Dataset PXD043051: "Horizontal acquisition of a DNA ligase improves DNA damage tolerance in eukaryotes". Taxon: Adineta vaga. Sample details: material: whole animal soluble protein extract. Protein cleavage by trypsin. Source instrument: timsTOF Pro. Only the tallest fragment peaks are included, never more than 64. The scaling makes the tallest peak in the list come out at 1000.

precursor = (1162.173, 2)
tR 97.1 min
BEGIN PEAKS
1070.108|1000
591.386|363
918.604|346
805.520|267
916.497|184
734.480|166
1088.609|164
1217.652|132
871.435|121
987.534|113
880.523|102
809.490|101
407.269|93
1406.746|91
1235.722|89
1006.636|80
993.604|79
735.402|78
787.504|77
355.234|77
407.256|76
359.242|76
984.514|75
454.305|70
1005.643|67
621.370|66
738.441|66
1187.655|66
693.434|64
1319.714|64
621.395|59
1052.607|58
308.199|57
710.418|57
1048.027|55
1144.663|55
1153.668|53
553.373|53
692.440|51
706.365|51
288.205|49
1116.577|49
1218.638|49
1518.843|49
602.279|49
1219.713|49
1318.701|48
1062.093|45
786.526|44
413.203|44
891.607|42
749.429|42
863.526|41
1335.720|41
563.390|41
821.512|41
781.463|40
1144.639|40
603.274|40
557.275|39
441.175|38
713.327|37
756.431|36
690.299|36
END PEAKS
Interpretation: LAPPLVTLLSTEPEIQYVALR, very high, 99%
Calculated monoisotopic mass: 2322.3199 Da
Matched intensity: 56%
Observed mass: 2322.331 Da
Residues the ladder does not order: L1-A2, P3-L5, P13-I15, Y17-V18, L20-R21
Matched peaks: 288.205 [y2] | 359.242 [y3] | 621.370 [y5] | 749.429 [y6] | 1088.609 [y9] | 1217.652 [y10] | 1318.701 [y11] | 1518.843 [y13] | 916.497 [y16^2] | 1070.108 [y19^2] | 591.386 [b6] | 692.440 [b7] | 805.520 [b8] | 918.604 [b9] | 1005.643 [b10] | 1235.722 [b12] | 787.504 [b8-H2O] | 563.390 [a6] | 1153.668 [precursor-NH3^2] | 308.199 [internal PPL] | 621.395 [internal PPLVTL] | 1319.714 [y11 iso1]